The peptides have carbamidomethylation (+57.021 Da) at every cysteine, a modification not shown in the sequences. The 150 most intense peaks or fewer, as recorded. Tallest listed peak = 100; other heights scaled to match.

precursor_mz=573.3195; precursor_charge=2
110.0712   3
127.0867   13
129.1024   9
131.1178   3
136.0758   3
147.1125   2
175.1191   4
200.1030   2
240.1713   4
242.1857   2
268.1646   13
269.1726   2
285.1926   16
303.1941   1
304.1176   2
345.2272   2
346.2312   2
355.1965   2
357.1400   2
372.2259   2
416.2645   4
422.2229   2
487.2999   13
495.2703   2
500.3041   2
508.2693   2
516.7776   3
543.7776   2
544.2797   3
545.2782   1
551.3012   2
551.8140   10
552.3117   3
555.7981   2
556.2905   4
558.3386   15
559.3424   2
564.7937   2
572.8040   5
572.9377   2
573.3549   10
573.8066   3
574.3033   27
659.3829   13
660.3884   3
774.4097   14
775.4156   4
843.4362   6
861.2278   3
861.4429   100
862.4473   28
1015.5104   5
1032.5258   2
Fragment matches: 175.1191 [y1]; 345.2272 [y3]; 416.2645 [y4]; 487.2999 [y5]; 558.3386 [y6]; 659.3829 [y7]; 774.4097 [y8]; 861.4429 [y9]; 516.7776 [y10 2+]; 285.1926 [b2]; 372.2259 [b3]; 843.4362 [y9-H2O]; 422.2229 [y9-H2O 2+]; 1015.5104 [y10-NH3]; 508.2693 [y10-NH3 2+]; 268.1646 [b2-NH3]; 355.1965 [b3-NH3]; 559.3424 [y6 13C]; 660.3884 [y7 13C]; 775.4156 [y8 13C]; 862.4473 [y9 13C]
Top candidate: LK[Carbamyl]SDTAAAAVR
Posterior probability: 90%
Chemical formula: C47H84N16O17; Calculated monoisotopic mass: 1144.6200 Da; Intensity explained: 65%; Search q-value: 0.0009; Taxon: Homo sapiens; Measured neutral mass: 1144.624 Da; Order not shown by the fragments: A9-V10

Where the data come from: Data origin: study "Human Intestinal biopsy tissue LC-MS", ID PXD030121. The sample originates from Homo sapiens. The sample: material: colon biopsy tissue; clinical group: severe ulcerative colitis; treatment: none (no infliximab history). Proteins were cut into peptides with trypsin. For these measurements the instrument was Orbitrap Exploris 480 and fragmentation was done by HCD.